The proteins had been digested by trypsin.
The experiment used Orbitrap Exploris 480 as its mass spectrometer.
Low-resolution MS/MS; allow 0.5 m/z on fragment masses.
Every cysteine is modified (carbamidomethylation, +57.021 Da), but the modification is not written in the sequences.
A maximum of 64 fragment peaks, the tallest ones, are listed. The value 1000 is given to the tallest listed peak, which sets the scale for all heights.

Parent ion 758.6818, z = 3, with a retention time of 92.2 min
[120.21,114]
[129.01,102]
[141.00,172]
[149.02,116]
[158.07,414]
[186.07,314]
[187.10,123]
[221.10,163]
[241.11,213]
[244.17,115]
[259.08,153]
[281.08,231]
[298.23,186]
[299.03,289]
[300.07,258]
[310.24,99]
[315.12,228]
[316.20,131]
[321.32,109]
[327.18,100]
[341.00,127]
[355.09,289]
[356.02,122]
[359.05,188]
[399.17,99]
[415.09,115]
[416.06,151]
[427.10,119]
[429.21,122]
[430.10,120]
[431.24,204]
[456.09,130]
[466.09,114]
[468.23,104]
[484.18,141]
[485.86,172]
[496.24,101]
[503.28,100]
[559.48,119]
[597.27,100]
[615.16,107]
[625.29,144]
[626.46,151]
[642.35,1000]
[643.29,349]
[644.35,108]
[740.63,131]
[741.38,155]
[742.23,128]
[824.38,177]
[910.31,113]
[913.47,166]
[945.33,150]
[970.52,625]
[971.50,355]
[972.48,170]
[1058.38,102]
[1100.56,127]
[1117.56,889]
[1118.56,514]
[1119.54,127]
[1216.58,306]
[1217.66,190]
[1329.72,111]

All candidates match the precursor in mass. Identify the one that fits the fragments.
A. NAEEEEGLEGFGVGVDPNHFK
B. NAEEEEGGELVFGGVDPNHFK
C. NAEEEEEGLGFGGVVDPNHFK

NAEEEEGGELVFGGVDPNHFK (B).

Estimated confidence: 0.99
Identified fragments: {"642.35": "y5", "1117.56": "y10", "970.52": "y9", "1118.56": "y10 isotope", "158.07": "a2", "971.50": "y9 isotope", "643.29": "y5 isotope", "186.07": "b2", "1216.58": "y11", "315.12": "b3", "431.24": "y3", "1217.66": "y11 isotope", "485.86": "y9++", "913.47": "y8", "945.33": "b9", "625.29": "y5-NH3", "1100.56": "y10-NH3", "559.48": "y10++", "120.21": "immonium F", "1329.72": "y12", "1058.38": "b10"}